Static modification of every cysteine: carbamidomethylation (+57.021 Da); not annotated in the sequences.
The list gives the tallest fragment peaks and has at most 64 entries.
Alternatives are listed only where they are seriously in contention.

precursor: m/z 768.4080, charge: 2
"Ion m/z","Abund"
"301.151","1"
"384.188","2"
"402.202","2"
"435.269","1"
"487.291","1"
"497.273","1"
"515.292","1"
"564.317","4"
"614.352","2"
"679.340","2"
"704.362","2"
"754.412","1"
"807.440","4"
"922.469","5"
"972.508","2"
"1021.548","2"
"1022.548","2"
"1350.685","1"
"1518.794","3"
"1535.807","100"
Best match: KGDTIVDKDEFIR, firm, 99%
Molecular formula: C67H110N18O23
Bonds covered: 10 of 12
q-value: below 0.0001
Source protein: Acetyl-CoA acetyltransferase (CCNA_00544, A0A0H3C5Q0)
Precursor neutral mass: 1534.801 Da
Order taken from the database: F11-R13
Peak labels:
  1535.807 precursor
  922.469 y(7)
  564.317 y(4)
  807.440 y(6)
  614.352 b(6)
  1022.548 y(8)+i
  384.188 b(4)-H2O
  679.340 y(5)
  1021.548 y(8)
  704.362 y(12)²⁺
  402.202 b(4)
  972.508 b(9)
  301.151 b(3)
  497.273 b(5)-H2O
  1350.685 y(11)
  435.269 y(3)
  515.292 b(5)
  487.291 a(5)

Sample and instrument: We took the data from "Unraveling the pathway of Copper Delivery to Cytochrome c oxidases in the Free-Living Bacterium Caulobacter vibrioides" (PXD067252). The sample was sourced from Caulobacter vibrioides NA1000. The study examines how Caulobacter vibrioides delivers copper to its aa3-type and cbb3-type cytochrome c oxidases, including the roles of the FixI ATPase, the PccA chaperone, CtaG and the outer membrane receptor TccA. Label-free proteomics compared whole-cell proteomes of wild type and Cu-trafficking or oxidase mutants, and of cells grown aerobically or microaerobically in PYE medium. Recorded for this sample: strain: NA1000; material: whole cells. Protease for the digest: trypsin. The measurements were made on timsTOF Pro.